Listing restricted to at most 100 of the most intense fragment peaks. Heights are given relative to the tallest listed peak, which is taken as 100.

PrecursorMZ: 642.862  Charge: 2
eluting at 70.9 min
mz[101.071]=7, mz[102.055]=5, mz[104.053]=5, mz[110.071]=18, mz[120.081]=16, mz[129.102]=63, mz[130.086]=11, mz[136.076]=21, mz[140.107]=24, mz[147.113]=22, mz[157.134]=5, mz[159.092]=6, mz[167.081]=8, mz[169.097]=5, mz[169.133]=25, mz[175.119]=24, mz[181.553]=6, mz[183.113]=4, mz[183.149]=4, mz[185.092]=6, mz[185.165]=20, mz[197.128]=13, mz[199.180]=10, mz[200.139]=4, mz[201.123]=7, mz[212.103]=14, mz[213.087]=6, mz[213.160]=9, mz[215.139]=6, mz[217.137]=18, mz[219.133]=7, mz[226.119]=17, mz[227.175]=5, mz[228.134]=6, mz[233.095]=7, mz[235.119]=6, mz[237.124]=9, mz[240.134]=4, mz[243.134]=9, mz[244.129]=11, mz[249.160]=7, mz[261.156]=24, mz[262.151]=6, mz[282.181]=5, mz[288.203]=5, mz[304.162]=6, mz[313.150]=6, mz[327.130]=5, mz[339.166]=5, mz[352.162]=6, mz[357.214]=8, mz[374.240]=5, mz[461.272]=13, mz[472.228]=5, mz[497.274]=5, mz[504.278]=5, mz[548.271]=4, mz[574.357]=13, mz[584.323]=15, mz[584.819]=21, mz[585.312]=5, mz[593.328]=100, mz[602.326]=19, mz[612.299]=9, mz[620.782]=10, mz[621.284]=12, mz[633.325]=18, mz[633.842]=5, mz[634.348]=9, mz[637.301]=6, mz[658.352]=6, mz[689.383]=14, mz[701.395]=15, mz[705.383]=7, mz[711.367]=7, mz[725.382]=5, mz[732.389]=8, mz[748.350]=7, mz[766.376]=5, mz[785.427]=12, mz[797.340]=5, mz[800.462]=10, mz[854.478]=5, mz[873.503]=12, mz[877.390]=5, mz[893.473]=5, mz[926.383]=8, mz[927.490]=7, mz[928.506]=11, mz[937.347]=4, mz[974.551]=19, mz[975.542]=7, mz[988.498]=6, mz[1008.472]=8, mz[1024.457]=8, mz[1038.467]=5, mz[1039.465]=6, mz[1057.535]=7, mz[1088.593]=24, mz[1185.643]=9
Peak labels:
y1-H2O+	129.102
y1-NH3+	130.086
y1+	147.113
a2+	169.133
b2+	197.128
y2-NH3+	244.129
y2+	261.156
internal-PNT	313.150
y3-NH3+	357.214
y3+	374.240
y4+	461.272
internal-PNTK[+56.0262]	497.274
b9-NH3++	504.278
y5+	574.357
y10-H2O++	584.323
y10-NH3++	584.819
y10++	593.328
internal-PNTK[+56.0262]D	612.299
parent-NH3++	634.348
y6+	689.383
b6+	711.367
internal-PNTK[+56.0262]DL	725.382
y7+	873.503
b8-H2O+	893.473
y8+	974.551
y9+	1088.593
y10+	1185.643
Interpretation: VPNTK[+56.0262]DLSLNK [90%]
Elemental formula: C56H97N15O19
Calculated mass: 1283.7085 Da
Bond coverage: 10 of 10
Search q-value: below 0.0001
Protein's organism: Homo sapiens

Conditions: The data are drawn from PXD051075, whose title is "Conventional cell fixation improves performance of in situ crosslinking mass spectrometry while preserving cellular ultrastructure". The study's record names Escherichia coli and Homo sapiens. The sample: strain: A549; material: cells; treatment: no fixation; dose: 1 mM labeling reagent; time: 30 min labeling; medium: Ham's F-12K with 10% FBS. Protease: trypsin. Spectra from Orbitrap Eclipse, fragmentation method HCD.